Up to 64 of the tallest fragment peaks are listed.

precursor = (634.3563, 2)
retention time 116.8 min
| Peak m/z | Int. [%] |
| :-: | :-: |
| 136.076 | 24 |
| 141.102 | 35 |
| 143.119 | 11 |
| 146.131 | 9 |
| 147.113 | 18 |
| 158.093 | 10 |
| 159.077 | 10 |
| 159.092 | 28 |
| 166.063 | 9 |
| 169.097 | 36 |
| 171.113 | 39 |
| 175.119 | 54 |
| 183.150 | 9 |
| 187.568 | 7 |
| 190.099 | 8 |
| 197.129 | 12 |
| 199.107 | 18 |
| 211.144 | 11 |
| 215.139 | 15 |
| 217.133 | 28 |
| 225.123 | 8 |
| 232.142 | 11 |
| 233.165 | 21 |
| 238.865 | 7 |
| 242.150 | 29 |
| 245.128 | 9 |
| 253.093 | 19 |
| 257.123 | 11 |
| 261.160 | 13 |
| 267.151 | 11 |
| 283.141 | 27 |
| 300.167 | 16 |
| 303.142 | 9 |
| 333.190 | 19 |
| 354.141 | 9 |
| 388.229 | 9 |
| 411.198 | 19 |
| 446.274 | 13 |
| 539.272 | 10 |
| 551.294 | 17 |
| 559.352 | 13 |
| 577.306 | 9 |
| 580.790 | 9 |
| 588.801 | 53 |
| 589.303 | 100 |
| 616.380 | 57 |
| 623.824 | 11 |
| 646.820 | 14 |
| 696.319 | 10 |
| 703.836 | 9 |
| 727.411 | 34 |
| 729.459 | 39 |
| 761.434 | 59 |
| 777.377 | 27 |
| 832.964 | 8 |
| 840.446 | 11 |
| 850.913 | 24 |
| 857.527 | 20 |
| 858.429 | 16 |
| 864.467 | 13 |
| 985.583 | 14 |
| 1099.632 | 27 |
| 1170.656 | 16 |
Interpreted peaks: y6 = 616.380, y1 = 175.119, y7 = 729.459, b2 = 169.097, a2 = 141.102, y10 = 1099.632, b3 = 283.141, y8 = 857.527, b4 = 411.198, y3 = 333.190, y11 = 1170.656, y9 = 985.583, y4 = 446.274, y5 = 559.352, y2 = 232.142, y1-NH3 = 158.093
Call: PANQQLGLITGR
Posterior probability: 99%
Modifications: none
Molecular formula: C54H94N18O17
Share of listed intensity explained: 32%
Cleavages seen: 11 of 11
Protein match: Bifunctional protein: Zn-dependent hydrolase including glyoxylases (N-terminal) and Rhodanese-related sulfurtransferase (C-terminal) (Rmet_3484, Q1LHM0)
Residues: 228-239
Taxon: Cupriavidus metallidurans
Specificity: one end was not made by the enzyme
Order not fixed by the main ion series: none

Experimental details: The sample material stems from Cupriavidus metallidurans CH34. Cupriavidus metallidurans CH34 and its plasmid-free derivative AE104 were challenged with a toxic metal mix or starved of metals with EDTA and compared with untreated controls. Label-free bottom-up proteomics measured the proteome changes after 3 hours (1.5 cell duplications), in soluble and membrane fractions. The sample: medium: Tris-buffered mineral salt medium with sodium gluconate. Cleavage enzyme: trypsin. Precursors were fragmented using HCD; instrument: Orbitrap Exploris 480.